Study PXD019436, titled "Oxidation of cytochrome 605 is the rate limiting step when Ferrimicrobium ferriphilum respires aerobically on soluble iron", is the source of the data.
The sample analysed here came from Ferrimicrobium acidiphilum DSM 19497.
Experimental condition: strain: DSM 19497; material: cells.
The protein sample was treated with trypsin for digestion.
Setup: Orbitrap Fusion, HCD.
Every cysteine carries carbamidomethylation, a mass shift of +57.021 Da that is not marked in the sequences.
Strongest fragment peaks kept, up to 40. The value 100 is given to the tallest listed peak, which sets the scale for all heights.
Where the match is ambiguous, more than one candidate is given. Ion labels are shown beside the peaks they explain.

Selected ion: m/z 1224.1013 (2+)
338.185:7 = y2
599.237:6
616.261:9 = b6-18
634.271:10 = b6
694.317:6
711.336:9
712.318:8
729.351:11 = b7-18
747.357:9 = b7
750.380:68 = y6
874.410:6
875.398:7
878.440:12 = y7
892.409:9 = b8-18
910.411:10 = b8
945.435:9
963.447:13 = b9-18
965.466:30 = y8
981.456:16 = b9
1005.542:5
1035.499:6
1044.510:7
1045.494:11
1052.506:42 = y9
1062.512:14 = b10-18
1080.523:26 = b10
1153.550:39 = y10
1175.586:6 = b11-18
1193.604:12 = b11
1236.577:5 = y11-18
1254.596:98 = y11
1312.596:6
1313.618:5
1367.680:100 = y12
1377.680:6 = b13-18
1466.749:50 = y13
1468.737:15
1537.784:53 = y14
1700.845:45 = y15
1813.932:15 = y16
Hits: {"STTTNELYAVITTSSQPSEVYR": 0.99}
Formula: C105H167N27O40 | Error: +0.7 ppm | Matched intensity: 87% | Cleavages seen: 12 of 21 | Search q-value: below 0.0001 | Measured neutral mass: 2446.188 Da | Order not shown by the fragments: S1-E6, P17-V20, Y21-R22